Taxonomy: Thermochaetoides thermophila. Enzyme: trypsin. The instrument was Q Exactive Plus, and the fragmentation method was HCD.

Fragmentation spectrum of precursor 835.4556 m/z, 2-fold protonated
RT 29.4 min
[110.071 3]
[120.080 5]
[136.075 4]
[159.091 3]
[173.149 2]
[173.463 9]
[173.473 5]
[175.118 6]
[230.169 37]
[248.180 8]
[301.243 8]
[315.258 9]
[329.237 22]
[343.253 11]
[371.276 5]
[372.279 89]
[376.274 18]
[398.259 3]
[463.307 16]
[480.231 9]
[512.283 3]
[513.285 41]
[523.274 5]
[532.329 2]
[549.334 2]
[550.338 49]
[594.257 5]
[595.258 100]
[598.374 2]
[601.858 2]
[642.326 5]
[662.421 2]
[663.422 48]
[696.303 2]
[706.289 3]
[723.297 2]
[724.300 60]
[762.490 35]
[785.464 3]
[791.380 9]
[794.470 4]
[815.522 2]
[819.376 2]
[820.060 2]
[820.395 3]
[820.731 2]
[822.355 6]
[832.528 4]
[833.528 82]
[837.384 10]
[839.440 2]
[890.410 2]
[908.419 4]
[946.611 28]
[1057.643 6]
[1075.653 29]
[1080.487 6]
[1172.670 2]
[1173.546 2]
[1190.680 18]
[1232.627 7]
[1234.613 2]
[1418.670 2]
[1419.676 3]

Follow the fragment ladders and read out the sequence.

Charge 2+ and m/z 835.4556 put the neutral mass of the precursor at 1668.897 Da.

y ions, from the C-terminus, starting at water plus a proton (19.018):
y1 376.274: +357.256 = K(+229.16)
y2 463.307: +87.033 = S
y3 550.338: +87.031 = S
y4 663.422: +113.084 = L/I
y5 762.490: +99.068 = V
y6 833.528: +71.038 = A
y7 946.611: +113.083 = L/I
y8 1075.653: +129.042 = E
y9 1190.680: +115.027 = D
The last y ion falls 479.22 short of MH+, which corresponds to a gap of unknown composition

b-ion series, N-terminus onward, starting at 1.007 (a proton):
b1 329.237: +328.230 = V with the terminal +229.16
b2 480.231: +150.994 = C(+47.98)
b3 595.258: +115.027 = D
b4 724.300: +129.042 = E
b5 837.384: +113.084 = L/I
b6 908.419: +71.035 = A

So the match is [+229.1629]-VC[+47.9847]DEIAVISSK[+229.1629], and its mass works out to 1668.901 Da. The steps do not tell L from I, so the letters chosen there are not shown by the ladders.

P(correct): 90%
Ions assigned:
- cleaved tag, 230.169
- a1, 301.243
- b1, 329.237
- y1, 376.274
- y2, 463.307
- b2, 480.231
- y3-H2O, 532.329
- y3, 550.338
- b3, 595.258
- y4, 663.422
- a4, 696.303
- b4-H2O, 706.289
- b4, 724.300
- y5, 762.490
- y6-H2O, 815.522
- b5-H2O, 819.376
- y6, 833.528
- b5, 837.384
- b6-H2O, 890.410
- b6, 908.419
- y7, 946.611
- y8-H2O, 1057.643
- y8, 1075.653
- y9-H2O, 1172.670
- y9, 1190.680